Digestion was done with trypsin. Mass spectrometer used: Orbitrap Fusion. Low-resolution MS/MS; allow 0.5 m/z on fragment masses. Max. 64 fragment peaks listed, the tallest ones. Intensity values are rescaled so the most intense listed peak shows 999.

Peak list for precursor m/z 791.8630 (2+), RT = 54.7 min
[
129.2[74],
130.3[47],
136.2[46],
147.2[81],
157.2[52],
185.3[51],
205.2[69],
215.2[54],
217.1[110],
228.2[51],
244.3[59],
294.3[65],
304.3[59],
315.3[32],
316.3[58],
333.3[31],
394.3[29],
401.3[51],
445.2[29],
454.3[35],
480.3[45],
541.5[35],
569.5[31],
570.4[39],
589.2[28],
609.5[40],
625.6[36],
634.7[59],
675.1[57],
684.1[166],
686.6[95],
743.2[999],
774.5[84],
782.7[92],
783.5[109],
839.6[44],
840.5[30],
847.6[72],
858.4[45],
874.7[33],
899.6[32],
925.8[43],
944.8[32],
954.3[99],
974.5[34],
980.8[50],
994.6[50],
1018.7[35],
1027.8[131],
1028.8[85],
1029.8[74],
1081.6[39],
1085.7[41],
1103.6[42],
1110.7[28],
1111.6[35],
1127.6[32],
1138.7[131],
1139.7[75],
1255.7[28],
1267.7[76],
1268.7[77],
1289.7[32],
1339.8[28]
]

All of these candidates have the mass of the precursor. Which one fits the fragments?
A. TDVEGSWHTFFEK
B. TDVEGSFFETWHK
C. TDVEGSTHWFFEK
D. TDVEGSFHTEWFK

TDVEGSFHTEWFK (D). b and y ion matches: 14 for A, 14 for B, 14 for C and 20 for D.

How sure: confident
Identified fragments: 684.1 = y11++, 1138.7 = y9, 217.1 = b2, 782.7 = parent-H2O++, 147.2 = y1, 1267.7 = y10, 1139.7 = y9 M+1, 129.2 = y1-H2O, 847.6 = y6, 294.3 = y2, 316.3 = b3, 994.6 = y7, 480.3 = y3, 1103.6 = b10, 1085.7 = b10-H2O, 609.5 = y4, 1081.6 = y8, 541.5 = y8++, 974.5 = b9, 1289.7 = b11, 445.2 = b4